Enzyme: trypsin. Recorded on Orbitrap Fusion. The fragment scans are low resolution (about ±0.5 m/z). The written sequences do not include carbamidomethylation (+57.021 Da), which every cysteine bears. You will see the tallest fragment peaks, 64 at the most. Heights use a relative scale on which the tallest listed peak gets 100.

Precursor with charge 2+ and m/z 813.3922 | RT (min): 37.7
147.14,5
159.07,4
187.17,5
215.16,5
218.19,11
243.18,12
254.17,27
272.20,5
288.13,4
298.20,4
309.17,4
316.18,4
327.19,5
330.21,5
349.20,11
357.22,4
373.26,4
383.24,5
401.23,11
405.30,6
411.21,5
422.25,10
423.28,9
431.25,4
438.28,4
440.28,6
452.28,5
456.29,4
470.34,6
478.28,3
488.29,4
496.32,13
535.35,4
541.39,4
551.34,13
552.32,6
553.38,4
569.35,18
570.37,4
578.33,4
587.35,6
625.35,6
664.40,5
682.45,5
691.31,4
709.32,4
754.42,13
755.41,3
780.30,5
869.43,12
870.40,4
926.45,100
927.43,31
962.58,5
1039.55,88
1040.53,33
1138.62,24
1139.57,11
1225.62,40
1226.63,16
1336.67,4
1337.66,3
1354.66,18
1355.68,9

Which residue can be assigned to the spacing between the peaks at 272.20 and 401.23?
Observed 129.03, residue mass 129.04, matched to glutamate (E).

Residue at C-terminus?
Lysine, i.e. K.

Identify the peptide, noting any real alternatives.
  GTIESVLGDEEFMAK (confidence 99%)

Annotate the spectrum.
147.14: y1, 159.07: b2, 218.19: y2, 254.17: b3-H2O, 272.20: b3, 349.20: y3, 373.26: a4, 383.24: b4-H2O, 401.23: b4, 470.34: b5-H2O, 478.28: y4-H2O, 488.29: b5, 496.32: y4, 569.35: b6-H2O, 570.37: b6-H2O 13C, 587.35: b6, 625.35: y5, 682.45: b7-H2O, 754.42: y6, 755.41: y6 13C, 869.43: y7, 870.40: y7 13C, 926.45: y8, 927.43: y8 13C, 1039.55: y9, 1040.53: y9 13C, 1138.62: y10, 1139.57: y10 13C, 1225.62: y11, 1226.63: y11 13C, 1336.67: y12-H2O, 1354.66: y12, 1355.68: y12 13C

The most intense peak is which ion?
The signal at m/z 926.45 is annotated y8: the last 8 residues (GDEEFMAK), charge 1+.

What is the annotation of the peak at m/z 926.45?
The signal at m/z 926.45 is annotated y8: the last 8 residues (GDEEFMAK), charge 1+.